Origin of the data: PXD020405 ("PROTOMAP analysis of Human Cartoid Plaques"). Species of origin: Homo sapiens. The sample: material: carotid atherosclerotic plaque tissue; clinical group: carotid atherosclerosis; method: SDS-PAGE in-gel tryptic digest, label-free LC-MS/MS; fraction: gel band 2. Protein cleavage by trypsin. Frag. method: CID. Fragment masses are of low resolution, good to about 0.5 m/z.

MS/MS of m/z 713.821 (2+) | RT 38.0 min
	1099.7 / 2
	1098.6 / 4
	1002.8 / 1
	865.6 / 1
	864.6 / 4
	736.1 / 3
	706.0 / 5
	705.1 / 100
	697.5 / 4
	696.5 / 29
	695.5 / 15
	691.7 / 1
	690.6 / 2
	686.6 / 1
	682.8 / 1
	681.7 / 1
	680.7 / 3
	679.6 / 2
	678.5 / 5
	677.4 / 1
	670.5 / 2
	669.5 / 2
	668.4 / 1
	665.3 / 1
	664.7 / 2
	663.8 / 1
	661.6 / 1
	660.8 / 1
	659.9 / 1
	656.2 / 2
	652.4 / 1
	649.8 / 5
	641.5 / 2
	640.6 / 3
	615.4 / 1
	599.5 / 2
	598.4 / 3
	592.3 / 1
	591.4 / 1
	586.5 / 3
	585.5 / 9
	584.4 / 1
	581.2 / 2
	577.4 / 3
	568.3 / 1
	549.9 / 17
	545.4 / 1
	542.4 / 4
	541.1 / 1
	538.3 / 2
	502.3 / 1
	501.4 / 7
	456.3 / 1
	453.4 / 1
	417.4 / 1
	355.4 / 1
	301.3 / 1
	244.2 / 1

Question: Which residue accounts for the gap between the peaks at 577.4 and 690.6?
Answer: gap=113.2; residue=leucine or isoleucine (L/I); residue mass=113.1

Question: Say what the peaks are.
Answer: 577.4 = y5, 690.6 = y6 +I, 864.6 = y7 +C[+71.0371], 501.4 = y8 2+ +H, 1098.6 = y9 +P, 549.9 = y9 2+, 585.5 = y10 2+ +A, 649.8 = y11 2+ +Q, 598.4 = b10 2+, 705.1 = prec-H2O 2+, 691.7 = y6 iso1, 865.6 = y7 iso1, 1099.7 = y9 iso1

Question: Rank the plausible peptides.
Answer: EQAPHC[+71.0371]IC[+57.0215]ANGR (confidence 90%)

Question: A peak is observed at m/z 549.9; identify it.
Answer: The signal at m/z 549.9 corresponds to y9 2+, namely the last 9 residues (PHCICANGR), charge 2+.

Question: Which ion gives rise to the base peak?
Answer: mz=705.1; ion=prec-H2O 2+; description=the whole peptide after loss of water

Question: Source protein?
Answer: Alpha-2-macroglobulin (A2M, P01023), residues 842 to 853.

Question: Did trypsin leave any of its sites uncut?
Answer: None present.